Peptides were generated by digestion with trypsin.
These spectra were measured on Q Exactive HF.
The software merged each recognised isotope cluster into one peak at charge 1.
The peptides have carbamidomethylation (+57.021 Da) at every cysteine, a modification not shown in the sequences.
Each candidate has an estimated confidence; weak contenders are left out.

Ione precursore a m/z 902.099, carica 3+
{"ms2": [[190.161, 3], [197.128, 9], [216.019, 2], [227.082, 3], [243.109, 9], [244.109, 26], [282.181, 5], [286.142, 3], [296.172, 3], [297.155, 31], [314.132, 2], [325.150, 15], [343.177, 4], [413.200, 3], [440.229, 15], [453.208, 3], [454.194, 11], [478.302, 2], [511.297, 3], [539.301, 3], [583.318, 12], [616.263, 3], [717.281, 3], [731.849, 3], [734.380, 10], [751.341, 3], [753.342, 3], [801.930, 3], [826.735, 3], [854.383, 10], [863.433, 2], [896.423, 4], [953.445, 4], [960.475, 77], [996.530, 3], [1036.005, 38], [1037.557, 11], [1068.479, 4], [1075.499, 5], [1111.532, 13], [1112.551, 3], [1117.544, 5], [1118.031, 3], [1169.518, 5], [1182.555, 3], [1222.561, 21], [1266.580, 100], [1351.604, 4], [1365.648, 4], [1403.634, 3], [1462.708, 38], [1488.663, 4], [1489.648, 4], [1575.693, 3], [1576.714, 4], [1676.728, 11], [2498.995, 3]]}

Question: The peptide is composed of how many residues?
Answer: It contains 25 residues.

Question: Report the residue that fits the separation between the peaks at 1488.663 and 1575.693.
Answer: The gap amounts to 87.030; the matching residue is serine (S) at residue mass 87.032.

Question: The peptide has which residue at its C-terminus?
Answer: R, that is, arginine.

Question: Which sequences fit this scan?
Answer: QGGVEYPALITSHEFDPESSLNTGR, 99%

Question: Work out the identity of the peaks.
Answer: 243.109 [b3]; 282.181 [internal PAL]; 314.132 [internal PES]; 325.150 [b4-NH3]; 453.208 [b5-H2O]; 454.194 [b5-NH3]; 616.263 [b6-H2O]; 734.380 [y7]; 863.433 [y8]; 896.423 [precursor-NH3³⁺]; 960.475 [y9]; 1036.005 [y19²⁺]; 1075.499 [y10]; 1112.551 [b11-NH3]; 1117.544 [y20²⁺]; 1222.561 [y11]; 1351.604 [y12]; 1488.663 [y13]; 1575.693 [y14]; 1676.728 [y15]